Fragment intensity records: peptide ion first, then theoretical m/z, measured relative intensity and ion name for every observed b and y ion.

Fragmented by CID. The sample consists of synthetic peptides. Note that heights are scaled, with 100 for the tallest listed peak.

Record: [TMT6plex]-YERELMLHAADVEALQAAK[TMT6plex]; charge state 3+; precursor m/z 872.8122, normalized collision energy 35
[323.708,1] = y4(2+)
[339.692,1] = b3(2+)
[376.276,30] = y1
[380.250,1] = y5(2+)
[404.214,1] = b4(2+)
[447.313,22] = y2
[460.756,2] = b5(2+)
[518.350,25] = y3
[522.276,3] = b2
[526.276,2] = b6(2+)
[529.824,3] = y8(2+)
[582.818,4] = b7(2+)
[587.337,7] = y9(2+)
[622.856,7] = y10(2+)
[646.409,32] = y4
[651.347,30] = b8(2+)
[658.375,3] = y11(2+)
[678.377,6] = b3
[686.866,19] = b9(2+)
[722.384,16] = b10(2+)
[726.904,12] = y12(2+)
[759.493,25] = y5
[779.898,100] = b11(2+)
[783.446,7] = y13(2+)
[807.420,11] = b4
[829.432,40] = b12(2+)
[830.530,35] = y6
[848.966,7] = y14(2+)
[893.953,18] = b13(2+)
[905.508,4] = y15(2+)
[920.504,13] = b5
[929.472,53] = b14(2+)
[959.572,16] = y7
[986.014,58] = b15(2+)
[1048.080,2] = y17(2+)
[1050.043,62] = b16(2+)
[1051.544,22] = b6
[1058.641,20] = y8
[1085.562,21] = b17(2+)
[1112.601,3] = y18(2+)
[1121.080,19] = b18(2+)
[1164.628,7] = b7
[1173.668,8] = y9
[1244.705,9] = y10
[1301.687,4] = b8
[1315.742,5] = y11
[1372.724,3] = b9
[1443.762,1] = b10
[1452.801,1] = y12
[1558.789,1] = b11

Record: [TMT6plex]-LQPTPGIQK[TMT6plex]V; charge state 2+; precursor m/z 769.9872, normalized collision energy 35
[343.254,39] = b1
[435.784,8] = y6(2+)
[471.313,76] = b2
[475.344,10] = y2
[486.308,1] = y7(2+)
[568.366,2] = b3
[598.864,2] = y9(2+)
[603.403,13] = y3
[669.413,28] = b4
[711.448,36] = b9(2+)
[716.487,3] = y4
[823.488,3] = b6
[870.561,54] = y6
[936.572,7] = b7
[971.609,7] = y7
[1064.630,6] = b8
[1068.661,100] = y8
[1196.720,12] = y9

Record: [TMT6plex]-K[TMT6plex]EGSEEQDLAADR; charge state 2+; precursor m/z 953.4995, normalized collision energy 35
[290.146,1] = y2
[361.183,1] = y3
[432.220,4] = y4
[545.304,79] = y5
[559.808,7] = b6(2+)
[587.428,19] = b1
[623.838,4] = b7(2+)
[660.331,5] = y6
[681.351,55] = b8(2+)
[716.471,24] = b2
[737.893,18] = b9(2+)
[773.492,27] = b3
[788.390,15] = y7
[808.930,5] = b11(2+)
[860.524,5] = b4
[866.444,32] = b12(2+)
[917.432,17] = y8
[989.567,20] = b5
[1046.475,3] = y9
[1118.609,21] = b6
[1133.507,5] = y10
[1190.528,33] = y11
[1246.668,8] = b7
[1319.571,14] = y12
[1361.695,100] = b8
[1474.779,7] = b9
[1545.816,5] = b10
[1616.853,3] = b11
[1731.880,50] = b12